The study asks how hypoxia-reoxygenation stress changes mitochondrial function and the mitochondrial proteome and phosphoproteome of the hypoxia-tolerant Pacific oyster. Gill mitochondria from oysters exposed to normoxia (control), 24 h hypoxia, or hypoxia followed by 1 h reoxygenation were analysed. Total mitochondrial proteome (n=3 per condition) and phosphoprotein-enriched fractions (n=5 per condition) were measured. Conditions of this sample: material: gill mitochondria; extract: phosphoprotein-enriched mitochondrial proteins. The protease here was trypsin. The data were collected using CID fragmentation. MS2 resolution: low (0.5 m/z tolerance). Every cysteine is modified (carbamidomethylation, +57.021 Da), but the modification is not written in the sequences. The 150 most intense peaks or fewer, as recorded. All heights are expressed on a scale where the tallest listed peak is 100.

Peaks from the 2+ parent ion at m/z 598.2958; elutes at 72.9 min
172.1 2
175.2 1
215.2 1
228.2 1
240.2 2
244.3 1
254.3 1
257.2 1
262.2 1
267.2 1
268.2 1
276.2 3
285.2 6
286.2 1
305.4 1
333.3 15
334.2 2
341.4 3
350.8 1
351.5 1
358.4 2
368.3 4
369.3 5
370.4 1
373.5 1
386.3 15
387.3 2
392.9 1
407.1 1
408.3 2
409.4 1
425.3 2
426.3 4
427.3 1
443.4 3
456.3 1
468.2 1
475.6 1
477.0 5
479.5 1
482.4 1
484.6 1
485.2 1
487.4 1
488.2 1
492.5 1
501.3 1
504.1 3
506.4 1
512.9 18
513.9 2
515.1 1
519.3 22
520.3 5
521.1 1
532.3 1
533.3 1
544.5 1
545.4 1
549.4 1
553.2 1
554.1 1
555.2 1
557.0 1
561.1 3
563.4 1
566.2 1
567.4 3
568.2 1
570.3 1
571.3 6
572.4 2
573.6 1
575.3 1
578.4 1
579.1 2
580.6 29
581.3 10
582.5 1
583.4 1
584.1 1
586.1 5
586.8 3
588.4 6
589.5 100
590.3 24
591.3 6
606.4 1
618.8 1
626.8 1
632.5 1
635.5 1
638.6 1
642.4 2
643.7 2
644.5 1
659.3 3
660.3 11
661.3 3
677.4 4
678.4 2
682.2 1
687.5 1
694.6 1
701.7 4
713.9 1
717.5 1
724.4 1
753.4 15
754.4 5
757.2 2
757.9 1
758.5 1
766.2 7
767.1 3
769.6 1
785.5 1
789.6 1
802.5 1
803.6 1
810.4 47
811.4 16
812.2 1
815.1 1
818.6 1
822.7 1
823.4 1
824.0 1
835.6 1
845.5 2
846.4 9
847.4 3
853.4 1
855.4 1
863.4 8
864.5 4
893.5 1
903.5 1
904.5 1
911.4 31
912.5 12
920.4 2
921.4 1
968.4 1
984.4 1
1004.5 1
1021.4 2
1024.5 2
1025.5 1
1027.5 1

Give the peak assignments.
172.1  b2
276.2  y2
285.2  b3
333.3  y3
369.3  b4-NH3
370.4  b4-NH3 M+1
386.3  b4
387.3  b4 M+1
443.4  b5
512.9  y9++
519.3  y4
520.3  y4 M+1
588.4  b6-H2O
589.5  p-H2O++
590.3  y5
591.3  y5 M+1
659.3  b7-H2O
660.3  b7-NH3
661.3  b7-NH3 M+1
677.4  b7
678.4  b7 M+1
753.4  y6
754.4  y6 M+1
810.4  y7
811.4  y7 M+1
845.5  b8-H2O
846.4  b8-NH3
847.4  b8-NH3 M+1
863.4  b8
864.5  b8 M+1
911.4  y8
912.5  y8 M+1
920.4  b9
921.4  b9 M+1

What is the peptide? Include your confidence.
1. GNLTGYAWGTR	0.99

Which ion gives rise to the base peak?
The signal at m/z 589.5 is annotated p-H2O++: the whole peptide after loss of water.